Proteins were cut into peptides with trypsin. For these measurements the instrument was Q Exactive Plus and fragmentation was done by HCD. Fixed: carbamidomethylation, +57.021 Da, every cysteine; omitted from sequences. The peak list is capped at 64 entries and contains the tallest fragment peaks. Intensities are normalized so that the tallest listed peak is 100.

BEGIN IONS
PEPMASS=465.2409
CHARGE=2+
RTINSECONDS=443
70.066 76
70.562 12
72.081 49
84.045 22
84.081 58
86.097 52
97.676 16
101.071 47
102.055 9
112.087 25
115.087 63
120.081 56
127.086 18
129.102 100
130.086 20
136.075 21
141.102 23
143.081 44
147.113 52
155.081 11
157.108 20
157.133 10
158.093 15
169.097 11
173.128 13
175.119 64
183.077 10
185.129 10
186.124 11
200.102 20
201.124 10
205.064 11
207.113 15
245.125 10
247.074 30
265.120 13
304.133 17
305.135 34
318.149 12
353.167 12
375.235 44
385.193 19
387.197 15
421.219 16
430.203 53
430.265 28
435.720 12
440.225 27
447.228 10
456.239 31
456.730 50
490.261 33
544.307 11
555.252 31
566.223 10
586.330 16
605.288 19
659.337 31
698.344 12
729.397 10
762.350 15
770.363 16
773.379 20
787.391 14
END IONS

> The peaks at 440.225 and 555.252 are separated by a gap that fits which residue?
The observed gap, 115.027, agrees with the residue mass of aspartate (D), 115.027.

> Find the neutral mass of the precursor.
928.467 Da, calculated as (m/z − 1.00728) × 2.

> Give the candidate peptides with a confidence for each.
{"RPAN[+0.9840]DLSR": 0.90}

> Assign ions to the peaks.
70.07 immonium P, 86.10 immonium L/I, 112.09 immonium R-NH3, 157.11 y1-H2O, 158.09 y1-NH3, 175.12 y1, 245.13 y2-NH3, 375.24 y3, 440.23 b4, 456.24 parent-H2O 2+, 456.73 parent-NH3 2+, 490.26 y4, 555.25 b5, 605.29 y5, 773.38 y7

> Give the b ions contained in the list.
b4 and b5.

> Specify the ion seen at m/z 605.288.
The peak at m/z 605.288 is y5: the last 5 residues (NDLSR), charge 1+.

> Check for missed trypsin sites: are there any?
Zero.

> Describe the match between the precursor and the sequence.
The expected m/z is 465.2436, making the error -5.8 ppm.